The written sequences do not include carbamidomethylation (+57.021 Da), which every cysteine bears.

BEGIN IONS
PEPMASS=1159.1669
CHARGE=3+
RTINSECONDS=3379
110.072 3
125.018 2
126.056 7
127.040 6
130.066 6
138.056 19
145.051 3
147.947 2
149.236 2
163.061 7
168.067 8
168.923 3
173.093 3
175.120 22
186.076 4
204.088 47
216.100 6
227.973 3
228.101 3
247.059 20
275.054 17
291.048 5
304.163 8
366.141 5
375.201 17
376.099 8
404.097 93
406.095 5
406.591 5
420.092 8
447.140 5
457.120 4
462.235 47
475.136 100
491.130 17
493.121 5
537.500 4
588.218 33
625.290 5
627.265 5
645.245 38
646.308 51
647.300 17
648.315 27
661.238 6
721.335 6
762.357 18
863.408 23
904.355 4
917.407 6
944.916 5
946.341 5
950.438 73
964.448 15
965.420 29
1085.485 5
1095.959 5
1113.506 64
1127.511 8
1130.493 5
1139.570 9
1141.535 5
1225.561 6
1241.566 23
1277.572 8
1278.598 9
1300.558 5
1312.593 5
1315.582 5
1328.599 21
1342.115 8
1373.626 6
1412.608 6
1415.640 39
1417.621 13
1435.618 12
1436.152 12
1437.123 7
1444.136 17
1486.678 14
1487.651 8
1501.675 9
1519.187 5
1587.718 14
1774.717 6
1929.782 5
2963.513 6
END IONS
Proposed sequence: CMEALGMESGEIHSDQITASSQYSTNWSAER
ID confidence: 0.90
Modified residues: only the fixed ones | Elemental formula: C142H219N41O55S3 | Precursor error: +0.8 ppm | Backbone bonds with an ion: 17 of 30 | Protein: Neuropilin-1 (NRP1, O14786) | Location: 275-305
Peak annotations:
950.438: y8
1113.506: y9
462.235: y4
1415.640: y12
648.315: y5
863.408: y7
1241.566: y10
175.120: y1
1328.599: y11
762.357: y6
375.201: y3
1587.718: y14
1486.678: y13
1436.152: y26^2+
304.163: y2
1277.572: y23^2+
1342.115: y24^2+
1225.561: y22-NH3^2+
944.916: b17^2+
1519.187: y28-H2O^2+
904.355: b8-H2O
110.072: H immonium

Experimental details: Sample from Homo sapiens. The digesting enzyme was trypsin. MS/MS fragmentation: HCD.